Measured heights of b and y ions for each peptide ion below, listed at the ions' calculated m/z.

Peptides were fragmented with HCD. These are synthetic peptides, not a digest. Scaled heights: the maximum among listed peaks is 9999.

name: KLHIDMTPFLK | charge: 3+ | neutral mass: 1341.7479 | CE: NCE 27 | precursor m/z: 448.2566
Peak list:
  147.113 (1999) (y1+)
  190.126 (100) (b3++)
  242.186 (600) (b2+)
  252.663 (2700) (y4++)
  260.197 (1899) (y2+)
  303.186 (400) (y5++)
  304.182 (2300) (b5++)
  369.702 (1000) (b6++)
  379.245 (2400) (b3+)
  407.265 (1100) (y3+)
  420.226 (1800) (b7++)
  468.752 (800) (b8++)
  482.762 (200) (y8++)
  492.329 (300) (b4+)
  504.318 (9999) (y4+)
  542.286 (600) (b9++)
  551.292 (500) (y9++)
  598.828 (300) (b10++)
  605.366 (2099) (y5+)
  607.356 (1100) (b5+)
  607.834 (1000) (y10++)
  736.406 (2099) (y6+)
  738.397 (1000) (b6+)
  839.444 (800) (b7+)
  851.433 (2400) (y7+)
  964.517 (400) (y8+)
  1083.566 (500) (b9+)

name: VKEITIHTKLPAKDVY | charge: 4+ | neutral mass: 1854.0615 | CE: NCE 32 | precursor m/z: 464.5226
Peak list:
  182.081 (9999) (y1+)
  228.171 (2099) (b2+)
  281.150 (700) (y2+)
  286.176 (200) (b5++)
  346.684 (7499) (y6++)
  357.213 (1300) (b3+)
  388.576 (700) (b10+++)
  391.221 (600) (y10+++)
  403.226 (600) (y7++)
  411.248 (700) (b7++)
  420.927 (300) (b11+++)
  462.598 (200) (y12+++)
  467.274 (600) (y8++)
  470.297 (500) (b4+)
  517.798 (1300) (y9++)
  525.647 (2600) (b14+++)
  525.819 (1100) (b9++)
  558.670 (400) (b15+++)
  571.345 (900) (b5+)
  582.361 (900) (b10++)
  586.005 (1500) (y15+++)
  586.327 (3401) (y10++)
  595.309 (2199) (y5+)
  642.869 (400) (y11++)
  666.406 (700) (b12++)
  692.361 (6201) (y6+)
  730.453 (400) (b13++)
  749.935 (500) (y13++)
  787.967 (600) (b14++)
  805.445 (1999) (y7+)
  814.456 (300) (y14++)
  821.488 (200) (b7+)
  933.540 (300) (y8+)
  1034.588 (300) (y9+)
  1050.631 (100) (b9+)

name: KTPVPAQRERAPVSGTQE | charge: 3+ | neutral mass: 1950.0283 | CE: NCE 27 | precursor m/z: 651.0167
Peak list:
  148.060 (300) (y1+)
  230.150 (1500) (b2+)
  276.119 (100) (y2+)
  763.390 (1300) (y14++)
  787.942 (300) (b15++)
  812.924 (100) (y15++)
  838.466 (200) (b16++)
  861.450 (9999) (y16++)
  902.495 (200) (b17++)
  911.974 (1999) (y17++)

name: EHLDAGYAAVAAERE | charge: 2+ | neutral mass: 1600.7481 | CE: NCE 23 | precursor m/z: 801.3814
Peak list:
  148.060 (400) (y1+)
  267.109 (9999) (b2+)
  304.162 (1100) (y2+)
  380.193 (5898) (b3+)
  433.204 (900) (y3+)
  495.220 (2700) (b4+)
  504.241 (2500) (y4+)
  566.257 (4099) (b5+)
  575.278 (4499) (y5+)
  623.278 (1500) (b6+)
  668.331 (500) (y13++)
  674.347 (2400) (y6+)
  727.855 (1899) (b14++)
  736.860 (3701) (y14++)
  745.384 (3000) (y7+)
  786.342 (2700) (b7+)
  816.421 (5200) (y8+)
  857.379 (1999) (b8+)
  928.416 (1400) (b9+)
  979.484 (2300) (y9+)
  1027.484 (1899) (b10+)
  1036.506 (6899) (y10+)
  1098.521 (800) (b11+)
  1107.543 (3601) (y11+)
  1222.570 (5698) (y12+)
  1335.654 (6401) (y13+)

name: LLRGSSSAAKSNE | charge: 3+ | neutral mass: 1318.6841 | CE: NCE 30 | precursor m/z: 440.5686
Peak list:
  148.060 (6498) (y1+)
  262.103 (1100) (y2+)
  349.135 (900) (y3+)
  477.230 (3000) (y4+)
  486.285 (1000) (b10++)
  527.330 (3200) (b5+)
  529.801 (1400) (b11++)
  547.265 (1200) (y11++)
  548.267 (9999) (y5+)
  586.823 (1800) (b12++)
  603.807 (4699) (y12++)
  614.362 (5297) (b6+)
  619.305 (5600) (y6+)
  701.394 (5898) (b7+)
  706.337 (1700) (y7+)
  772.431 (2400) (b8+)
  843.468 (2600) (b9+)